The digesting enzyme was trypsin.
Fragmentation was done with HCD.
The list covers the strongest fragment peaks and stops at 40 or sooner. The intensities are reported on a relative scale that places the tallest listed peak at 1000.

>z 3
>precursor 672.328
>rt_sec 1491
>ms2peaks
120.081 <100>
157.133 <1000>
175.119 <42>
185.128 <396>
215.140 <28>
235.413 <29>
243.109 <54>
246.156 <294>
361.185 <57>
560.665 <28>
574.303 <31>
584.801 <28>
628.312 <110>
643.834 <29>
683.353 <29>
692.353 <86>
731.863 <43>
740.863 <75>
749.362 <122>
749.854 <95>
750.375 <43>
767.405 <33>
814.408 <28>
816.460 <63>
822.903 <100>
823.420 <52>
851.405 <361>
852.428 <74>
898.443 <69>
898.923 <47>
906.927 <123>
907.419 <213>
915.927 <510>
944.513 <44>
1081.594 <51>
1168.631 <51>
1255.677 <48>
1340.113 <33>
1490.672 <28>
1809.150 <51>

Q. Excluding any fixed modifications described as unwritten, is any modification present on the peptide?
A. Reportable modification: yes; a diglycine remnant of ubiquitin on K12.

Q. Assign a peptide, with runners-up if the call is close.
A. AIEGFNQSSHQK[GG]NVDAR
Conf.: confident, 99%
Competing matches: -

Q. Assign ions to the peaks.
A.
175.119: y1
246.156: y2
361.185: y3
574.303: y5
816.460: y6
944.513: y7
584.801: y9++
628.312: y10++
692.353: y11++
749.362: y12++
822.903: y13++
851.405: y14++
915.927: y15++
185.128: b2
683.353: y11-H2O++
740.863: y12-NH3++
814.408: y13-NH3++
906.927: y15-H2O++
907.419: y15-NH3++
157.133: a2
243.109: internal NQ
120.081: immonium F
749.854: y12++ M+1

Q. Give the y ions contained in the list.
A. y1, y2, y3, y5, y6, y7, y9, y10, y11, y12, y13, y14 and y15.

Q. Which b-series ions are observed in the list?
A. b2.